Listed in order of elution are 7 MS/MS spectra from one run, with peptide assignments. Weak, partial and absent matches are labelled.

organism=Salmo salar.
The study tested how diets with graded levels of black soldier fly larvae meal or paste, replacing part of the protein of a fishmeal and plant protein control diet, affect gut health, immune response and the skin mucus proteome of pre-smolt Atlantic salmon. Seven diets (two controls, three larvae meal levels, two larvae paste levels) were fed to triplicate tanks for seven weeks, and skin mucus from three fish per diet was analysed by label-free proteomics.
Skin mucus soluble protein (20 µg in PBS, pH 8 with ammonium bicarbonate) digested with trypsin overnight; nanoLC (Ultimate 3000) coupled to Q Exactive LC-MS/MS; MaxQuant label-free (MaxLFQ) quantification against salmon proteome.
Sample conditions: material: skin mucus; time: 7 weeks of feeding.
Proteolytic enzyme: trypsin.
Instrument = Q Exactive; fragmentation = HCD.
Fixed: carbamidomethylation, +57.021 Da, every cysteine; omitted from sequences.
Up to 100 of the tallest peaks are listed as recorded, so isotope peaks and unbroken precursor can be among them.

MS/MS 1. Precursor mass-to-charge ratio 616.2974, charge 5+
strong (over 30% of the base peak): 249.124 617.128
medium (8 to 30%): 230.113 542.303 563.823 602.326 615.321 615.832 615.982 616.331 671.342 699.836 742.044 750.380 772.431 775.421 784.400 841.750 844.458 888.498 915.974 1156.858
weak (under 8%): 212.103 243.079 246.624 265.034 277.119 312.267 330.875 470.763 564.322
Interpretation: FEEMQSTAGQHGNDLRNTKSEIAELNR isolated at M+2 (55%) / FEEMQSTAGQHGN(deam)DLRNTKSEIAELNR isolated at M+1 (5%) / other (40%)
The 1 Da shift has two readings: isotope or deamidation.
Observed mass: 3076.451 Da (M+2 peak)
Peak labels, assuming the first:
  602.326 y5
  844.458 y7
  772.431 y13^2
  277.119 b2
  249.124 a2
  212.103 int(TAG-H2O)
  230.113 int(TAG)

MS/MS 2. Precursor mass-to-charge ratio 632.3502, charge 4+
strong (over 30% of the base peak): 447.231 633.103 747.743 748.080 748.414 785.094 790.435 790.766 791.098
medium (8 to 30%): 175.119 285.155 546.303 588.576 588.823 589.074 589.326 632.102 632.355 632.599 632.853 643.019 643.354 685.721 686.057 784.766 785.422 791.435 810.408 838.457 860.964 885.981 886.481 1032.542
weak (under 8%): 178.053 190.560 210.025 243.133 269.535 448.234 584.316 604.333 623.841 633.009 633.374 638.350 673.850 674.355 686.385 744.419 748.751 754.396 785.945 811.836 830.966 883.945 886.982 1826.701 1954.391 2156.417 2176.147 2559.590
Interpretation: GVQWKRPGELVSRPEFIVGGASR isolated at M+1 (99%)
Modifications: none | Taxon: Salmo salar | Observed mass: 2525.372 Da (M+1 peak)
Peak labels:
  175.119 y1
  447.231 y5
  546.303 y6
  1032.542 y10
  638.350 y12^2
  744.419 y14^2
  885.981 y17^2
  643.019 y18^3
  685.721 y19^3
  747.743 y20^3
  790.435 y21^3
  285.155 b3
  2176.147 b20-NH3
  632.102 p^4
  243.133 int(EL)
  448.234 y5 13C
  632.355 p^4 13C
  643.354 y18^3 13C
  686.057 y19^3 13C
  686.385 y19^3 13C2
  748.080 y20^3 13C
  748.414 y20^3 13C2
  748.751 y20^3 13C3
  790.766 y21^3 13C
  791.098 y21^3 13C2
  791.435 y21^3 13C3
  886.481 y17^2 13C
  886.982 y17^2 13C2

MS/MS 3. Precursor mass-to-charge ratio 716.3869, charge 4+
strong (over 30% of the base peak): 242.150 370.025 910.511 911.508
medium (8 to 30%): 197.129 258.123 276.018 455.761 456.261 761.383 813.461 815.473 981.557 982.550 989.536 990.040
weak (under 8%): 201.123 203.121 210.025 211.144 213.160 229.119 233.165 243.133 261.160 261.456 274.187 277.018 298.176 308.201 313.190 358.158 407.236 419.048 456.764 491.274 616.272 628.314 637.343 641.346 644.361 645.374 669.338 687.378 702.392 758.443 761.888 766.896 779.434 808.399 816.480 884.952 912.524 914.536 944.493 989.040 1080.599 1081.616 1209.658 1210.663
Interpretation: AAVAWEAGKPLSIEEVEVAPPKANEVR isolated at M+2 (90%)
Modifications: none | Taxon: Salmo salar | Observed mass: 2861.518 Da (M+2 peak)
Peak labels:
  274.187 y2
  813.461 y7
  407.236 y7^2
  910.511 y8
  455.761 y8^2
  981.557 y9
  491.274 y9^2
  1080.599 y10
  1209.658 y11
  989.040 y18^2
  702.392 y19^3
  1081.616 y20^2
  242.150 b3
  313.190 b4
  628.314 b6
  201.123 int(LS)
  211.144 int(PL)
  229.119 int(EV)
  243.133 int(IE)
  258.123 int(AW)
  298.176 int(PLS)
  456.261 y8^2 13C
  456.764 y8^2 13C2
  911.508 y8 13C
  989.536 y18^2 13C
  990.040 y18^2 13C2
  1210.663 y11 13C

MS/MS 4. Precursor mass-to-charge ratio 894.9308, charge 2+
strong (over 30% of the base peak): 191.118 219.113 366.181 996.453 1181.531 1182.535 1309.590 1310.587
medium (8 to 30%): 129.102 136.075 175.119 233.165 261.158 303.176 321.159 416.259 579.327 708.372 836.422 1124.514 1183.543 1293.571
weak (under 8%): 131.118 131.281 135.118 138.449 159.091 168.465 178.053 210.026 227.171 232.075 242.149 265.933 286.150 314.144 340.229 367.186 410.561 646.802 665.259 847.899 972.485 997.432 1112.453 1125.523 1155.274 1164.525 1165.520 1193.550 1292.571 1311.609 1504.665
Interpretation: AFFLQGQCQEYLQR isolated at M+1 (99%)
Modifications: only the fixed ones | Taxon: Salmo salar | Observed mass: 1787.847 Da (M+1 peak)
Peak labels:
  175.119 y1
  303.176 y2
  416.259 y3
  579.327 y4
  708.372 y5
  836.422 y6
  996.453 y7
  1124.514 y8
  1181.531 y9
  1309.590 y10
  219.113 b2
  366.181 b3
  286.150 y2-NH3
  1292.571 y10-NH3
  191.118 a2
  233.165 int(FL-CO)
  242.149 int(LQ)
  261.158 int(FL)
  314.144 int(QGQ)
  136.075 immonium Y
  367.186 b3 13C
  1125.523 y8 13C
  1182.535 y9 13C
  1183.543 y9 13C2
  1293.571 y10-NH3 13C
  1310.587 y10 13C

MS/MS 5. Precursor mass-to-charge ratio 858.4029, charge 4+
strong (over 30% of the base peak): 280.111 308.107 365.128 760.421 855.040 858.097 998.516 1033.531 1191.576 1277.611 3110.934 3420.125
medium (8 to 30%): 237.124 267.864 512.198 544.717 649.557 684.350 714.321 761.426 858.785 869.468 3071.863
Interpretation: CFGFVTYSSGEEADAAMAARPHVVDGTNVELK isolated at M+2 (60%) / other (40%)
Observed mass: 3429.582 Da (M+2 peak)
Peak labels:
  760.421 y7
  1277.611 y25^2
  308.107 b2
  365.128 b3
  512.198 b4
  280.111 a2
  761.426 y7 13C

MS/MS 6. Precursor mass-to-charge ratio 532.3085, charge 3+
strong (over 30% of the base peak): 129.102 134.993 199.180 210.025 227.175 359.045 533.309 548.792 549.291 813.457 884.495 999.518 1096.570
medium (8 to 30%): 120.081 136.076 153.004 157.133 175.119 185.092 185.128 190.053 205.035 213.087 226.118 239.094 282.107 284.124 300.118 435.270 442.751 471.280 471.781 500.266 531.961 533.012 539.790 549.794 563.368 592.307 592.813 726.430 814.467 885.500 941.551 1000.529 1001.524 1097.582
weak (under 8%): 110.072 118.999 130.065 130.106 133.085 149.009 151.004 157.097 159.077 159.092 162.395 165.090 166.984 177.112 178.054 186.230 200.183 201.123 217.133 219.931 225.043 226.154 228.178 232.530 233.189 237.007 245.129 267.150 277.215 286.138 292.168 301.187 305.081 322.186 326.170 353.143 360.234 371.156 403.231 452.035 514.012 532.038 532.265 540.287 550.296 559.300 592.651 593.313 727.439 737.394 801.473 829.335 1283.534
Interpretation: LLLASPDASYKLFR isolated at M+1 (90%)
Modifications: none | Taxon: Salmo salar | Observed mass: 1593.904 Da (M+1 peak)
Peak labels:
  175.119 y1
  322.186 y2
  435.270 y3
  563.368 y4
  726.430 y5
  813.457 y6
  884.495 y7
  442.751 y7^2
  999.518 y8
  500.266 y8^2
  1096.570 y9
  548.792 y9^2
  592.307 y10^2
  227.175 b2
  539.790 y9-H2O^2
  199.180 a2
  157.097 int(SP-CO)
  157.133 int(LA-CO)
  159.077 int(AS)
  185.092 int(SP)
  185.128 int(LA)
  213.087 int(PD)
  282.107 int(SPD-H2O)
  284.124 int(PDA)
  300.118 int(SPD)
  371.156 int(ASPD)
  120.081 immonium F
  136.076 immonium Y
  200.183 a2 13C
  228.178 b2 13C
  540.287 y9-H2O^2 13C
  549.291 y9^2 13C
  549.794 y9^2 13C2
  550.296 y9^2 13C3
  592.813 y10^2 13C
  593.313 y10^2 13C2
  727.439 y5 13C
  814.467 y6 13C
  885.500 y7 13C
  1000.529 y8 13C
  1001.524 y8 13C2
  1097.582 y9 13C

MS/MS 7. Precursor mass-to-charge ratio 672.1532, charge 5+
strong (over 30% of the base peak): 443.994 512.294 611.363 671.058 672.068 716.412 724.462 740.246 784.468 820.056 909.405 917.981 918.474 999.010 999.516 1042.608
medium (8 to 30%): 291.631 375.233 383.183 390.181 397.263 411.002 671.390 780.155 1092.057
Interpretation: VKCVAIILSGCGVYDGTEIHEASAVLVHLSR isolated at M+3 (60%) / other (40%)
Observed mass: 3355.730 Da (M+3 peak)
Peak labels:
  375.233 y3
  512.294 y4
  611.363 y5
  716.412 y13^2
  999.010 y18^2
  784.468 b7
  999.516 y18^2 13C